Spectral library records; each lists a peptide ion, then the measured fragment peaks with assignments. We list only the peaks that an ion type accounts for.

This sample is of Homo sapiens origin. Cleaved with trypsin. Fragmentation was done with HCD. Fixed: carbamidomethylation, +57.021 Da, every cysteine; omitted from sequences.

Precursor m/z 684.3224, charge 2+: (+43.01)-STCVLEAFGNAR
158.092 | 64 y1-NH3
175.119 | 79 y1
214.083 | 60 b2-H2O
246.156 | 52 y2
260.106 | 58 internal-CV
262.086 | 68 internal-TC
360.198 | 49 y3
361.154 | 38 internal-TCV
373.189 | 39 internal-CVL
374.113 | 81 b3-H2O
392.123 | 128 b3
417.221 | 270 y4
491.191 | 155 b4
547.261 | 33 y5-NH3
564.288 | 298 y5
604.275 | 80 b5
635.326 | 503 y6
733.318 | 41 b6
746.354 | 50 y7-H2O
764.368 | 709 y7
877.453 | 1000 y8
976.522 | 331 y9
1136.554 | 99 y10
Probability: 99%